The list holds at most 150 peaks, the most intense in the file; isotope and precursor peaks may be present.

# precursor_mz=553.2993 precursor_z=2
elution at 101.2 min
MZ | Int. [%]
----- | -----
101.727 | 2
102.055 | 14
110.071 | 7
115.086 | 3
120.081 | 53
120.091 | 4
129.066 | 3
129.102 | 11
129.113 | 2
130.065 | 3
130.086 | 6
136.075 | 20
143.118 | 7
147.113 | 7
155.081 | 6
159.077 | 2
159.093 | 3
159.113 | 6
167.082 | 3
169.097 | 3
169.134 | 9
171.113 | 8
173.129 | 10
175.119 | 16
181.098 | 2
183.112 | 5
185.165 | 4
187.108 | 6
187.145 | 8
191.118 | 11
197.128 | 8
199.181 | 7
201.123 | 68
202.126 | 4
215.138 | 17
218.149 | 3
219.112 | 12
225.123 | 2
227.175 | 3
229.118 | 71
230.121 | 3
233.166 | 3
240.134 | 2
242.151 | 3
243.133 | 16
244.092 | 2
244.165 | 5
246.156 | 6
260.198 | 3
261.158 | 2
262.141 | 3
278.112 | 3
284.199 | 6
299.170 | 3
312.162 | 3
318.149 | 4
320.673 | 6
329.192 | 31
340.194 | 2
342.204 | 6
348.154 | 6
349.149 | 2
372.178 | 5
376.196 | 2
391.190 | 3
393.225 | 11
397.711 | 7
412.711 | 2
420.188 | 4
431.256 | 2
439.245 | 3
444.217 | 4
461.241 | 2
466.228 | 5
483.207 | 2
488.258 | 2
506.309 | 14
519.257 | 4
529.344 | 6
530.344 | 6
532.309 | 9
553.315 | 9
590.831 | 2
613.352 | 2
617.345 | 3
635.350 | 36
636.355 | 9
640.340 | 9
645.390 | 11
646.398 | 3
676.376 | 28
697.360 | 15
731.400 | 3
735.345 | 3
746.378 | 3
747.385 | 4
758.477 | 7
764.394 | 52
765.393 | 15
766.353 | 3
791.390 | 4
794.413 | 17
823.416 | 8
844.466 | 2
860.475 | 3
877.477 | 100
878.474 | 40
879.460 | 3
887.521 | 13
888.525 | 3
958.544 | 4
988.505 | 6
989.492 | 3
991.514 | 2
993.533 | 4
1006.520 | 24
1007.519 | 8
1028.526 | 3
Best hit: VELEELFAR
Posterior probability: 99%
Not ruled out: none
Modifications: none | Cleavages seen: 8 of 8 | Observed mass: 1104.584 Da
Identified fragments: 102.055 immonium E, 120.081 immonium F, 129.113 immonium R, 175.119 y1, 191.118 int FA-28, 201.123 a2, 202.126 a2 isotope, 215.138 int EL-28, 219.112 int FA, 225.123 int EL-18, 229.118 b2, 230.121 b2 isotope, 233.166 int LF-28, 243.133 int EL, 246.156 y2, 261.158 int LF, 342.204 b3, 372.178 int ELE, 376.196 y3-17, 393.225 y3, 439.245 y7^2+, 461.241 int ELFA, 506.309 y4, 617.345 y5-18, 635.350 y5, 636.355 y5 isotope, 746.378 y6-18, 764.394 y6, 765.393 y6 isotope, 877.477 y7, 878.474 y7 isotope, 988.505 y8-18, 989.492 y8-17, 1006.520 y8, 1007.519 y8 isotope
Likely co-fragmented peptide: VAYNALSFPGPVDPGR/3 at m/z 553.95, with 171.113 b2, 329.192 y3, 444.217 y4, 519.257 b5, 640.340 y6, 697.360 y7, 794.413 y8

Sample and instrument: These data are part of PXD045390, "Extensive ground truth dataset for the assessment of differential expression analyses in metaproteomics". Protein digestion was performed with trypsin. Instrument: Orbitrap Exploris 480, HCD.